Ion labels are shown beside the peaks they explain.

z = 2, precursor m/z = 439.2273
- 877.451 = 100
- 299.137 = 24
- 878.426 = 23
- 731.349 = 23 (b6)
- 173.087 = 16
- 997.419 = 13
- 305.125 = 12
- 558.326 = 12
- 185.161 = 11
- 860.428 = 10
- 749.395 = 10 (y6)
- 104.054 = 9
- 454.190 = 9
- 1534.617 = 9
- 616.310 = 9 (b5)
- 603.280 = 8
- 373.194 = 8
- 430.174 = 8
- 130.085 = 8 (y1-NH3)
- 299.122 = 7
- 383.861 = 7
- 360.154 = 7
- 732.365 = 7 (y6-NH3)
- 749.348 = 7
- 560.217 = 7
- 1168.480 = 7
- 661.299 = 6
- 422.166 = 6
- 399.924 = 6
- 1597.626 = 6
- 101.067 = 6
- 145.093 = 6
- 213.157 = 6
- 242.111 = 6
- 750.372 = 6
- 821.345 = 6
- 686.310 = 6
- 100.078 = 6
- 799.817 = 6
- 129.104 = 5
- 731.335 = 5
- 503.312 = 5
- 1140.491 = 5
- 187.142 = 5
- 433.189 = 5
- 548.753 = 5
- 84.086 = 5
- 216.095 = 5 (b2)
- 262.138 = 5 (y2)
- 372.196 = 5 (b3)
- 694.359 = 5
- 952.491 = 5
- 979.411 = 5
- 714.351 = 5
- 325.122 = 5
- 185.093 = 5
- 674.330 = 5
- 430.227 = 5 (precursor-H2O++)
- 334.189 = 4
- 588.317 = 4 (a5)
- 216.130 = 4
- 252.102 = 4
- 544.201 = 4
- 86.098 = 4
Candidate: [Carbamidomethyl]-ASRPFDK
Estimated probability: 0.30

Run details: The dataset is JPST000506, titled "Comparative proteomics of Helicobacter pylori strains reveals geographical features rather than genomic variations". Experimental condition: organism: Helicobacter pylori. Protein digestion was performed with trypsin.